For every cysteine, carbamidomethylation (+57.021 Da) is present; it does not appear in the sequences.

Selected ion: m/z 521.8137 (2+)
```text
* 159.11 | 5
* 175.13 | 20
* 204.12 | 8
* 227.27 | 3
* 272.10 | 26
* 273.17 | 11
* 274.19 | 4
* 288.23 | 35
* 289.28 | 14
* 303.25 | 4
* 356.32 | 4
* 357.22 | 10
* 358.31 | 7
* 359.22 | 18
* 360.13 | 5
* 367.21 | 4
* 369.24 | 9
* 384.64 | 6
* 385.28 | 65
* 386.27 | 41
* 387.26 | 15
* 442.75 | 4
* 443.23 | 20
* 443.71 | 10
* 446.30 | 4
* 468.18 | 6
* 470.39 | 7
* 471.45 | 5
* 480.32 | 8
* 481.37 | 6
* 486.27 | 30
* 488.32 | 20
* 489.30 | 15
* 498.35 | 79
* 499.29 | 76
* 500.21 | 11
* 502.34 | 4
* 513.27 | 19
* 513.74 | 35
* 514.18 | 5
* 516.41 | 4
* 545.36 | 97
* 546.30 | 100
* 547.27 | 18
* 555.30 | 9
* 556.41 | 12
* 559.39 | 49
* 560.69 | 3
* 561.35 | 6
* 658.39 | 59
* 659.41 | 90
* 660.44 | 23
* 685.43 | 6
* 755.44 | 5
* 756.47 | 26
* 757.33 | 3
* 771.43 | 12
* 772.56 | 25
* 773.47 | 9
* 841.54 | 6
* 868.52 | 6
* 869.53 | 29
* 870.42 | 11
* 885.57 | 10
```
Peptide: SALLIGEAIR (99%)
PTMs: none | Calculated mass: 1041.6182 Da | Precursor mass error: -5.2 ppm | Share of listed intensity explained: 38% | Bond coverage: 8 of 9 | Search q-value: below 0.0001 | Protein match: Prohibitin (AB1Y20_017888, A0AB34JQD7) | Position in protein: 241-250 | Species: Prymnesium parvum | Measured neutral mass: 1041.613 Da
Peak labels: 159.11 is b2; 175.13 is y1; 272.10 is b3; 288.23 is y2; 357.22 is a4; 359.22 is y3; 360.13 is y3 isotope; 367.21 is b4-H2O; 385.28 is b4; 442.75 is y8^2+; 480.32 is b5-H2O; 488.32 is y4; 498.35 is b5; 545.36 is y5; 555.30 is b6; 658.39 is y6; 755.44 is b8; 771.43 is y7; 868.52 is b9

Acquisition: The sample analysed here came from Prymnesium parvum. Conditions of this sample: strain: 12B1; material: lyophilized cell pellet; extract: tryptic peptides (urea/SDS lysate). Protease: trypsin. Fragmentation by CID; spectra measured on Orbitrap Fusion. The fragment scans are low resolution (about ±0.5 m/z).